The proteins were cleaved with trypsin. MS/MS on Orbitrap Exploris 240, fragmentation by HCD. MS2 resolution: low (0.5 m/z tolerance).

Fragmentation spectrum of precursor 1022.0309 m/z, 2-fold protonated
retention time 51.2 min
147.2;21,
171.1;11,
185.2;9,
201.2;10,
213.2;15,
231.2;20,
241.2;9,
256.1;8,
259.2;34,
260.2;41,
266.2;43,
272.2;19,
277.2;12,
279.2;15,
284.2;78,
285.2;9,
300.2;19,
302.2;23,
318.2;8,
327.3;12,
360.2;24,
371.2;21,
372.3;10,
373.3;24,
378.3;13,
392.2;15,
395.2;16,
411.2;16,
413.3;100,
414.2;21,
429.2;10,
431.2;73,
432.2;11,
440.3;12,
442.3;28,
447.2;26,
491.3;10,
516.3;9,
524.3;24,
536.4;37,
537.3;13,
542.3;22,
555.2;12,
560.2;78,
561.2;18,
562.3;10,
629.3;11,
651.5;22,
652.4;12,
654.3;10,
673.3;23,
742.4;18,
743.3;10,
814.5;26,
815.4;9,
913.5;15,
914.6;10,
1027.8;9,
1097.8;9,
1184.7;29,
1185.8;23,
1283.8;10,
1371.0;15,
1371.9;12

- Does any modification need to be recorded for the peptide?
  Modified: yes (acetylation on the N-terminus).

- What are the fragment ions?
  {"413.3": "b4-H2O", "284.2": "b3-H2O", "560.2": "b5", "431.2": "b4", "260.2": "y2", "536.4": "y4", "1184.7": "y10", "814.5": "y6", "373.3": "y3", "673.3": "b6", "1185.8": "y10 isotope", "302.2": "b3", "651.5": "y5", "542.3": "b5-H2O", "147.2": "y1", "414.2": "b4-H2O isotope", "561.2": "b5 isotope", "742.4": "b7-H2O or y13++", "913.5": "y7", "537.3": "y4 isotope", "652.4": "y5 isotope", "432.2": "b4 isotope", "201.2": "b2", "914.6": "y7 isotope", "1283.8": "y11", "815.4": "y6 isotope"}

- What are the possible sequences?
  [Acetyl]-ASTEELSVSALVYDYLLK [0.99]

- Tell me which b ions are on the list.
  b2, b3, b4, b5 and b6.

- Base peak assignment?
  The peak at m/z 413.3 is the ion b4-H2O, which here means the first 4 residues (ASTE), charge 1+ after loss of water.